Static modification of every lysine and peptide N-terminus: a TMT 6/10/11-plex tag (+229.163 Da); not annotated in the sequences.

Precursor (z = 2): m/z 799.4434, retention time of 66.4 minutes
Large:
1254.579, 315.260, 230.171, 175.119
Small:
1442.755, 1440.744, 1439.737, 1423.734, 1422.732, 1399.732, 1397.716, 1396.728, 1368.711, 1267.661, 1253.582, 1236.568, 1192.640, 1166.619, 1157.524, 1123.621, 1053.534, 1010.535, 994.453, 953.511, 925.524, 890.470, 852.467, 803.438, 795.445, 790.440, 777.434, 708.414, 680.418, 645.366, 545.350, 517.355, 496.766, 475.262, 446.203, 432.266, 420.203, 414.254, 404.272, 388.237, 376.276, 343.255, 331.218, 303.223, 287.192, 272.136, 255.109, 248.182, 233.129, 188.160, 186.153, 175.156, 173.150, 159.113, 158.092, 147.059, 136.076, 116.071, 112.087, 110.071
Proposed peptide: TTLYSGTGLSVNR
Reliability: very high
Modified residues: only the fixed ones | Matched intensity: 60% | Backbone bonds with an ion: 10 of 12 | From protein: Phosphatase and actin regulator 2 (PHACTR2, O75167) | Residues: 383-395 | Protein's organism: Homo sapiens
Explained peaks: 230.171: whole tag | 175.119: y1 | 432.266: b2 | 545.350: b3 | 331.218: b1 | 1010.535: b8 | 1053.534: y10 | 890.470: y9 | 708.414: b4 | 272.136: y2-NH3 | 1267.661: y12 | 303.223: a1 | 517.355: a3 | 158.092: y1-NH3 | 1166.619: y11 | 136.076: Y immonium | 803.438: y8 | 795.445: b5 | 112.087: R-NH3 immonium | 404.272: a2 | 777.434: b5-H2O | 852.467: b6 | 790.440: prec-H2O++ | 1123.621: b9 | 953.511: b7 | 680.418: a4 | 645.366: y6 | 414.254: b2-H2O | 475.262: y4 | 1192.640: b10-H2O | 925.524: a7

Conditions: The sample was taken from Homo sapiens. Experimental condition: strain: HUDEP2; material: cells; mixed conditions: wild type and HBB knockout. Digestion enzyme: trypsin. Acquisition details: instrument LTQ Orbitrap, fragmentation HCD.